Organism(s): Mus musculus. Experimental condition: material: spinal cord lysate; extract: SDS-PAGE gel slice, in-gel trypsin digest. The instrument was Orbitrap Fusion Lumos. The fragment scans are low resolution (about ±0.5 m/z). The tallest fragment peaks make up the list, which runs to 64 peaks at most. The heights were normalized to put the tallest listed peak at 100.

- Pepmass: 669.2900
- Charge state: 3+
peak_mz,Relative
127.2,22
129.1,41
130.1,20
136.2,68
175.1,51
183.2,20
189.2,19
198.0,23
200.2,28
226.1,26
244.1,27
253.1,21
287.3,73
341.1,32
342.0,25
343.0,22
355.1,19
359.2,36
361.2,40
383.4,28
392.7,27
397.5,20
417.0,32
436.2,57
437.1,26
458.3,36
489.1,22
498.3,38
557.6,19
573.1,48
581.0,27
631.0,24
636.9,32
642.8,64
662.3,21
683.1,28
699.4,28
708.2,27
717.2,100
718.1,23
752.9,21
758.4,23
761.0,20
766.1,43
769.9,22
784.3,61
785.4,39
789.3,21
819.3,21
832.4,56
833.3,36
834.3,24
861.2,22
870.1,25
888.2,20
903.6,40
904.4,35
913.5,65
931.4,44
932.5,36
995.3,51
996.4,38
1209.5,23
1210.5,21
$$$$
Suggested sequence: TSLRPQT[Phospho]FYDGSHCSAR
Reliability: fairly confident, 90%
Other possibilities: TSLRPQTFY[Phospho]DGSHCSAR - doubtful, 10%
The peaks do not settle the modification site.
Modified residues: phosphorylation on T7; Precursor error: -1.6 ppm; Explained intensity: 42%; Protein match: S-methyl-5'-thioadenosine phosphorylase (Mtap, Q9CQ65); Residues: 117-133; Taxon: Mus musculus; Neutral mass: 2004.848 Da; Order not fixed by the main ion series: T1-S2, L3-R4, P5-Q6, T7-F8, G11-S12, C14-A16
Marked peaks, taking the likeliest candidate:
y1: 175.1
y4: 436.2
y5: 573.1
y5++: 287.3
y7++: 359.2
y8: 832.4
y8++: 417.0
y9: 995.3
y9++: 498.3
y11++: 662.3
b2: 189.2
b4: 458.3
y7-H2O: 699.4
y9-H2O++: 489.1
b8-H3PO4: 913.5
y7 or b12++: 717.2
p-H3PO4+++: 636.9
imm(Y): 136.2
y8 isotope: 833.3
y9 isotope: 996.4